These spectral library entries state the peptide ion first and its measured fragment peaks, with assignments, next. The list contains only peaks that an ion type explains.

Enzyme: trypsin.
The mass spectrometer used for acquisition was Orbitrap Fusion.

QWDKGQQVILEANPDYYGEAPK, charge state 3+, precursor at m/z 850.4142
243.13/121 = internal LE
244.16/132 = y2+
315.20/80 = y3+
427.69/68 = b7-NH3++
436.21/111 = b7++
476.74/110 = b8-H2O++
477.23/168 = b8-NH3++
485.74/310 = b8++
501.27/126 = y5+
520.24/234 = y9++
533.28/108 = b9-H2O++
533.77/132 = b9-NH3++
542.28/225 = b9++
598.82/113 = b10++
654.84/76 = b11-NH3++
663.35/84 = b11++
664.33/105 = y6+
827.40/171 = y7+
854.38/106 = b7-NH3+
871.40/72 = b7+
942.42/106 = y8+
953.45/147 = b8-NH3+
970.48/140 = b8+
1039.47/999 = y9+
1066.53/155 = b9-NH3+
1083.55/134 = b9+
1153.51/369 = y10+
1224.55/254 = y11+
1353.59/152 = y12+
1466.68/148 = y13+
Conf.: 99%

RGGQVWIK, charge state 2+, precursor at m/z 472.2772
129.10/599 = y1-H2O+
130.09/322 = y1-NH3+
147.11/655 = y1+
159.09/644 = Imm-W
242.19/107 = y2-H2O+
260.20/314 = y2+
342.68/258 = b6++
399.21/141 = b4+
446.28/93 = y3+
463.77/110 = precursor-NH3++
470.28/231 = a5+
498.28/999 = b5+
656.36/253 = a6+
667.33/54 = b6-NH3+
684.36/982 = b6+
769.45/434 = a7+
797.44/421 = b7+
Conf.: 98%